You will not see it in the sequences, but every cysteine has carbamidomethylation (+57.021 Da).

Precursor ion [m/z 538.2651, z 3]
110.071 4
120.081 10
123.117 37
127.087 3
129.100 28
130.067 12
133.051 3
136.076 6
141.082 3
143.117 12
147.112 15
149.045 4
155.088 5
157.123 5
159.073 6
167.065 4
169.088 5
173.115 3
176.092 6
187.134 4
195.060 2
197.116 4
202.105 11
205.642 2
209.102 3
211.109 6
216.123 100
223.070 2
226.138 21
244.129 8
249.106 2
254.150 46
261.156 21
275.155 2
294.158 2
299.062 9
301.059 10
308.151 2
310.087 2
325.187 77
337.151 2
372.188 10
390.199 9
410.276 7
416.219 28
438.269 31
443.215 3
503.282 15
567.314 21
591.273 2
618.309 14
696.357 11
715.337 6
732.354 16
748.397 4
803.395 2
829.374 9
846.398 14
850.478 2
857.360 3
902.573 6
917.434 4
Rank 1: [+26.0157]-VQALEEANNDLENK (90%)
Modified residues: an acetaldehyde adduct on the N-terminus; Mass error: -0.3 ppm; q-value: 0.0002; Protein match: Keratin, type I cytoskeletal 9 (KRT9, P35527); Neutral mass: 1611.773 Da; Residues whose order the peaks leave open: V1-Q2
Peak annotations: 147.112 = y1, 244.129 = y2-NH3, 254.150 = b2, 261.156 = y2, 325.187 = b3, 372.188 = y3-H2O, 390.199 = y3, 410.276 = a4, 438.269 = b4, 443.215 = internal ALEE, 503.282 = y4, 567.314 = b5, 618.309 = y5, 696.357 = b6, 732.354 = y6, 829.374 = y7-NH3, 846.398 = y7, 917.434 = y8

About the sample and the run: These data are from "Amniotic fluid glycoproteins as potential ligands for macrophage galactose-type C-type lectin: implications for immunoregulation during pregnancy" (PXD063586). This one is from Homo sapiens. Sample conditions: material: amniotic fluid. The digesting enzyme was trypsin. The instrument was Orbitrap Exploris 480.